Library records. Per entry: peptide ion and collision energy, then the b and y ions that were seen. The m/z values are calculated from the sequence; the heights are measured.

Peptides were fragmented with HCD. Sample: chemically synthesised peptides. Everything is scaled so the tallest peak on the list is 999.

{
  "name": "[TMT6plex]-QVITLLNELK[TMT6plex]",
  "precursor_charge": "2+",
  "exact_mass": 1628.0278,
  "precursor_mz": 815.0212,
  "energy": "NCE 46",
  "mz": [358.23,376.28,457.30,489.36,570.38,618.40,671.43,732.45,784.51,845.53,897.60,958.61,1011.64,1059.66,1140.68,1172.75],
  "int": [999,270,549,160,310,50,310,90,100,50,40,20,20,20,10,10],
  "annotation": ["b1","y1","b2","y2","b3","y3","b4","y4","b5","y5","b6","y6","b7","y7","b8","y8"]
}

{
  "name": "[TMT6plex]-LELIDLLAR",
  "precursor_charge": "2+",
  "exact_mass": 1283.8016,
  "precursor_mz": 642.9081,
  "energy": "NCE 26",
  "mz": [175.12,246.16,343.25,359.24,472.32,585.38,587.35],
  "int": [440,40,200,30,999,110,40],
  "annotation": ["y1","y2","b1","y3","y4","b3","y5"]
}

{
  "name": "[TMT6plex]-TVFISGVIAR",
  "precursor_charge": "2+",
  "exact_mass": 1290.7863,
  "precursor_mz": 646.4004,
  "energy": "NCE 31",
  "mz": [175.12,246.16,331.22,430.29,515.33,577.35,602.36,690.44,715.45,777.47,834.49,862.51,933.56,961.58,1046.64,1117.68],
  "int": [519,60,410,350,100,330,270,250,290,160,629,759,999,689,380,400],
  "annotation": ["y1","y2","b1","b2","y5","b3","y6","b4","y7","b5","b6","y8","b7","y9","b8","b9"]
}

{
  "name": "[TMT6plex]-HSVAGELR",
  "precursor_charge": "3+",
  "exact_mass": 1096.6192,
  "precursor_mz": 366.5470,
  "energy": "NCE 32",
  "mz": [175.12,184.12,227.63,277.17,288.20,312.69,367.23,417.25,454.26,474.27,545.30,553.33,644.37,681.39,731.40],
  "int": [270,240,250,40,470,10,589,50,569,470,999,50,70,10,30],
  "annotation": ["y1","b1^2+","b2^2+","b3^2+","y2","b4^2+","b1","y3","b2","y4","y5","b3","y6","b5","y7"]
}

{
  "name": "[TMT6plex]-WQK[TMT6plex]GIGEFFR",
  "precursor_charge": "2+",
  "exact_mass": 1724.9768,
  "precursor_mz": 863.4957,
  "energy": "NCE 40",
  "mz": [175.12,322.19,416.25,469.26,536.34,544.31,564.85,591.85,598.30,629.37,655.32,655.87,702.91,768.40,776.44,825.43,901.57,958.59,1071.67,1128.69,1182.68,1257.74,1310.74],
  "int": [999,160,619,569,150,410,170,40,60,579,230,90,200,60,100,310,110,130,60,40,110,120,110],
  "annotation": ["y1","y2","b1","y3","b5^2+","b2","b6^2+","y8^2+","y4","b7^2+","y5","y9^2+","b8^2+","y6","b9^2+","y7","b3","b4","b5","b6","y8","b7","y9"]
}

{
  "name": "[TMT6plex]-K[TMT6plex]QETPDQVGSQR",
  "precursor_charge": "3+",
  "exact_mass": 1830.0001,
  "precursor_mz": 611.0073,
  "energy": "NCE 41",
  "mz": [175.12,294.22,303.18,358.25,390.21,422.77,447.23,473.29,546.30,579.33,587.43,643.36,674.36,692.90,721.41,789.38,844.53,886.44,945.58,987.49,1116.53,1244.59],
  "int": [420,130,90,190,40,569,210,330,140,999,60,500,579,60,80,120,60,480,80,150,60,90],
  "annotation": ["y1","b1^2+","y2","b2^2+","y3","b3^2+","y4","b4^2+","y5","b6^2+","b1","b7^2+","y6","b8^2+","b9^2+","y7","b3","y8","b4","y9","y10","y11"]
}

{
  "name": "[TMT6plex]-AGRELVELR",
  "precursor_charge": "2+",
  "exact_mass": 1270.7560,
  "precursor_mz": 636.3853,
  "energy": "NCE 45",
  "mz": [175.12,288.20,301.21,322.19,358.23,378.73,417.25,428.27,492.79,514.33,516.31,629.40,643.37,756.46,758.44,855.52,984.57],
  "int": [999,769,120,80,50,50,30,30,100,70,40,110,70,60,60,50,130],
  "annotation": ["y1","y2","b1","b4^2+","b2","b5^2+","y3","b6^2+","b7^2+","b3","y4","y5","b4","b5","y6","b6","b7"]
}

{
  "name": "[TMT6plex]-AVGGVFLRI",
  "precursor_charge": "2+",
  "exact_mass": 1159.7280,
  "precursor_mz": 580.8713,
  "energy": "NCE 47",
  "mz": [132.10,288.20,301.21,400.28,401.29,457.30,514.32,515.32,548.36,613.39,704.45,760.46,761.47,860.54],
  "int": [30,210,789,220,70,160,999,170,30,869,10,280,150,50],
  "annotation": ["y1","y2","b1","b2","y3","b3","b4","b8^2+","y4","b5","y6","b6","y7","y8"]
}

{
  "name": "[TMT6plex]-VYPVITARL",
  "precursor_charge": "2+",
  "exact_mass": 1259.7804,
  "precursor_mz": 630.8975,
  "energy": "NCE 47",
  "mz": [132.10,288.20,329.24,359.24,460.29,492.30,573.37,589.35,672.44,688.42,769.49,801.51,932.56],
  "int": [20,70,819,70,120,999,70,130,30,500,160,90,80],
  "annotation": ["y1","y2","b1","y3","y4","b2","y5","b3","y6","b4","y7","b5","y8"]
}

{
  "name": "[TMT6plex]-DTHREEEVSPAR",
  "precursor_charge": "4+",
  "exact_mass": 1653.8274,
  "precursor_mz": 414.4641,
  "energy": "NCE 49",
  "mz": [172.11,175.12,246.16,247.14,290.15,292.16,333.17,343.21,345.20,370.21,430.24,434.73,446.24,499.25,563.77,583.30],
  "int": [140,999,420,50,20,40,20,679,579,150,300,140,160,220,80,130],
  "annotation": ["y3^2+","y1","y2","b4^3+","b5^3+","b3^2+","b6^3+","y3","b1","b4^2+","y4","b5^2+","b2","b6^2+","b7^2+","b3"]
}

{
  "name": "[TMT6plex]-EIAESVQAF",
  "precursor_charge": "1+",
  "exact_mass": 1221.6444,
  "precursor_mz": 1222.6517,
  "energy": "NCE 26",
  "mz": [359.21,365.18,472.30,543.33,672.38,759.41,858.48,986.54,1057.57],
  "int": [260,40,480,509,829,889,999,849,639],
  "annotation": ["b1","y3","b2","b3","b4","b5","b6","b7","b8"]
}